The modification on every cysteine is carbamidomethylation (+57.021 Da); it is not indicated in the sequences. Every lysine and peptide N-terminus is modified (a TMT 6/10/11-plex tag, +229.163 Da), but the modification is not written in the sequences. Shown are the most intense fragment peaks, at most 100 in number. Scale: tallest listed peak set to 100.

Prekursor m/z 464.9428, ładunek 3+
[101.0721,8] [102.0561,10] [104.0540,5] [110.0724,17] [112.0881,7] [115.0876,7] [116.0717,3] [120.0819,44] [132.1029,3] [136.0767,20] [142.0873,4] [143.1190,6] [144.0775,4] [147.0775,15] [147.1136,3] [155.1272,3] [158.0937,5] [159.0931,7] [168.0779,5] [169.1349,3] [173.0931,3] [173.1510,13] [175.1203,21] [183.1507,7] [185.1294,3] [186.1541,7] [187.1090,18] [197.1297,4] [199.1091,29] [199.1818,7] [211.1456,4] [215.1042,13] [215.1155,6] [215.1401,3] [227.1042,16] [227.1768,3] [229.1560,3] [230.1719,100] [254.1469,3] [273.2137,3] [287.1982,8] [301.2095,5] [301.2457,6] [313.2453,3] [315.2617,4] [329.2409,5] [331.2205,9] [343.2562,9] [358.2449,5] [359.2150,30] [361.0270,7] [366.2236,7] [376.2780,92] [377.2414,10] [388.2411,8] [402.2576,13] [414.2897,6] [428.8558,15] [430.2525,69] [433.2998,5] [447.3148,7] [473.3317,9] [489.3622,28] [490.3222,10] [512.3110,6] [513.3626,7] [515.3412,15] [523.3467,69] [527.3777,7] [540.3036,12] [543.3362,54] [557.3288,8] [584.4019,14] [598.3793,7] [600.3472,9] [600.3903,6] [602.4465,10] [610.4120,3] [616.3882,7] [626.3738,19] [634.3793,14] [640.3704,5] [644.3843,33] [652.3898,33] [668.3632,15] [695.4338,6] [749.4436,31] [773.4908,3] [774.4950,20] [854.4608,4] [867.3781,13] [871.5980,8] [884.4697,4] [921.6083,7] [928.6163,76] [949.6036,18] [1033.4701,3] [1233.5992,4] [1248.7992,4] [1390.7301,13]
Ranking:
1. EALTPEFK | 0.99
Calculated monoisotopic mass: 1391.8066 Da | Bonds covered: 7 of 7 | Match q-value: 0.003 | Taxon: Cupriavidus necator | Measured neutral mass: 1391.807 Da
Peak identities: 102.06 Imm-E, 120.08 Imm-F, 230.17 intact tag, 331.22 a1, 359.22 b1, 366.22 y4-H2O 2+, 376.28 y1, 402.26 a2, 430.25 b2, 515.34 a3, 523.35 y2, 543.34 b3, 616.39 a4, 626.37 b4-H2O, 634.38 y3-H2O, 644.38 b4, 652.39 y3, 749.44 y4

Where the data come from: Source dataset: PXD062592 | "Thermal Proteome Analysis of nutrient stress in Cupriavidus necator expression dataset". The sample material stems from Cupriavidus necator H16. Proteins were cut into peptides with trypsin. Which instrument? Q Exactive. Note that fragments of known charge are reported as if singly charged.